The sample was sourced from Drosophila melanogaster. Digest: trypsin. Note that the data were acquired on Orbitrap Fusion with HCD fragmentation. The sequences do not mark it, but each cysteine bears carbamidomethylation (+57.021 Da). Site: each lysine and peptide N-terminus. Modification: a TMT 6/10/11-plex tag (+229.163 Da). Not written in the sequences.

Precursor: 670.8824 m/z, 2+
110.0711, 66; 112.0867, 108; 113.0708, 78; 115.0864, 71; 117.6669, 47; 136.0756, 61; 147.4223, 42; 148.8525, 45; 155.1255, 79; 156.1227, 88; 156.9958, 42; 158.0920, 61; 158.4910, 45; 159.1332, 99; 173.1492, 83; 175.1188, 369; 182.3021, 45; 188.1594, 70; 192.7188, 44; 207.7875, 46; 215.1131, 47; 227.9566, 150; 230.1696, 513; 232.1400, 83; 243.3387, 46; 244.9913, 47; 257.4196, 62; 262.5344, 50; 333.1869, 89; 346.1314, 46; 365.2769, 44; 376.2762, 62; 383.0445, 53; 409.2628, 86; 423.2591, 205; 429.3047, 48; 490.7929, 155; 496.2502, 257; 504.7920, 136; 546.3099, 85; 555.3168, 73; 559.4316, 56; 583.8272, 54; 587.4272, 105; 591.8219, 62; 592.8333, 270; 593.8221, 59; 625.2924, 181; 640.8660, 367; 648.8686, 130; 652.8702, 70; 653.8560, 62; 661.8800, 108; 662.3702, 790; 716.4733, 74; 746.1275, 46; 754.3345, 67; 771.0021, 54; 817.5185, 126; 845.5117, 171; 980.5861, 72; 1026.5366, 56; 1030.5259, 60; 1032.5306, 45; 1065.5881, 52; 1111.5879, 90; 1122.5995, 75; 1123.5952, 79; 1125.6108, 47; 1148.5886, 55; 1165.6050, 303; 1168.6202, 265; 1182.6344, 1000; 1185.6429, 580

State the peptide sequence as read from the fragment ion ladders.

The precursor m/z of 670.8824 at charge 2+ translates to a neutral mass of 1339.750 Da.

From a start of water plus a proton (19.018), the y ions read from the C-terminal end:
y1 175.1188: +156.1010 = R
y2 232.1400: +57.0212 = G
y3 333.1869: +101.0469 = T
y4 496.2502: +163.0633 = Y
y5 625.2924: +129.0422 = tentatively E
y6 754.3345: +129.0421 = E
From the final y ion to the whole peptide (MH+): 586.42 = K(+229.16) with the terminal +229.16

b series, N-terminal residue first, counted from a proton (1.007):
b1 587.4272: +586.4199 = K(+229.16) with the terminal +229.16
b2 716.4733: +129.0461 = E
b3 845.5117: +129.0384 = tentatively E

The steps fix KE<gap 129.0384>YTGR, where a mass stands for residues that they leave open.

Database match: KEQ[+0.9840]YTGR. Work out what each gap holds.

Gap 129.0384 -> Q[+0.9840] (129.043)
Its calculated mass is 1339.750 Da, and the precursor gives 1339.750.

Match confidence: 99%
Assigned peaks: 112.0867: immonium R-NH3 | 136.0756: immonium Y | 158.0920: y1-NH3 | 175.1188: y1 | 215.1131: y2-NH3 | 230.1696: cleaved tag | 232.1400: y2 | 333.1869: y3 | 496.2502: y4 | 504.7920: b4^2+ | 546.3099: b5-H2O^2+ | 555.3168: b5^2+ | 559.4316: a1 | 583.8272: b6^2+ | 587.4272: b1 | 625.2924: y5 | 661.8800: prec-H2O^2+ | 662.3702: prec-NH3^2+ | 716.4733: b2 | 754.3345: y6 | 817.5185: a3 | 845.5117: b3